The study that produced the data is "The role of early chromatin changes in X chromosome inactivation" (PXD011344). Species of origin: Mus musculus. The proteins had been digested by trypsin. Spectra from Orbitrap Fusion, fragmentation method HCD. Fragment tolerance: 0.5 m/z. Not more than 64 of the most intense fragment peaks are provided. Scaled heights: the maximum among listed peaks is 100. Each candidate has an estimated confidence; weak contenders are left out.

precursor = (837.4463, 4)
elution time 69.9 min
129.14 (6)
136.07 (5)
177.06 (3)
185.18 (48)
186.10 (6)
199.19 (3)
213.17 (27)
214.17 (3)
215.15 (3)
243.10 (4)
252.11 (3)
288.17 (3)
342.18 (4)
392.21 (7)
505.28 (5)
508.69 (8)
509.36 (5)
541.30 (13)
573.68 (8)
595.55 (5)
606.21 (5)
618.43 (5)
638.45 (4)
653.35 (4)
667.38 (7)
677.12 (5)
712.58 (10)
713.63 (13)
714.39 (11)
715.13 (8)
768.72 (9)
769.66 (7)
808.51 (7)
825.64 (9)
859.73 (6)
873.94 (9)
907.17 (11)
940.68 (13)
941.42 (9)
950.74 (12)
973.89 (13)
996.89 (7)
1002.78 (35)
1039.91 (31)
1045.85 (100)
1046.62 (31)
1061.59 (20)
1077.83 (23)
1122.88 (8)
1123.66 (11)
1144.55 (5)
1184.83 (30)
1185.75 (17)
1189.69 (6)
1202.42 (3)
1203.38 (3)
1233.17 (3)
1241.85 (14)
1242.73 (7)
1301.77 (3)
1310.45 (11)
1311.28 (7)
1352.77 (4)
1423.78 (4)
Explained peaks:
ion	m/z
y4+	392.21
y5+	505.28
y6+	618.43
y10+	1061.59
y11+	1189.69
y11++	595.55
y12+	1352.77
y13+	1423.78
y13++	712.58
y15++	825.64
y16++	907.17
y17++	950.74
y21++	1184.83
y22++	1241.85
y23++	1310.45
y23+++	873.94
y25+++	940.68
y26+++	973.89
y27+++	1002.78
y28+++	1045.85
b2+	213.17
b3+	342.18
y1-H2O+	129.14
y3-NH3+	288.17
y17-H2O++	941.42
a2+	185.18
y28-H2O+++ or y28-NH3+++	1039.91
imm. Y	136.07
Matches:
  VLESVTVHNPENQSYLIAYKDSQLIISSAK (very strong)
PTMs: none
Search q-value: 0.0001
Taxon: Mus musculus
Measured neutral mass: 3345.756 Da
Order not fixed by the main ion series: V1-L2, T6-V7, P10-Q13, D21-L24, S27-K30